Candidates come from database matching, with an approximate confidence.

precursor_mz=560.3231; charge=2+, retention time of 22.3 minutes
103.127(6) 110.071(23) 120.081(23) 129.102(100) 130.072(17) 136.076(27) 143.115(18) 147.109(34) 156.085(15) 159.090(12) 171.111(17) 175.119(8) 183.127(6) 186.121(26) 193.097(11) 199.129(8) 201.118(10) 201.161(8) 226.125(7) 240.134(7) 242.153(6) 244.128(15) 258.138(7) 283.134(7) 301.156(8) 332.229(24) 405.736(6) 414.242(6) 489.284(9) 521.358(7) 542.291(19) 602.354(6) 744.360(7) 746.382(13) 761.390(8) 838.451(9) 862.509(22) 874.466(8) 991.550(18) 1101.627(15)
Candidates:
#1 KEFLNELVK (firm, 99%)
PTMs: none
Theoretical neutral mass: 1118.6336 Da
Precursor error: -1.7 ppm
Explained intensity: 33%
Bond coverage: 5 of 8
Measured neutral mass: 1118.632 Da
Residues whose order the peaks leave open: F3-L4, N5-E6, V8-K9
Annotated peaks: 120.08 = immonium F; 129.10 = y1-H2O; 240.13 = b2-H2O; 602.35 = y5; 744.36 = b6-NH3; 761.39 = b6; 862.51 = y7; 874.47 = b7; 991.55 = y8

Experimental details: The digesting enzyme was trypsin.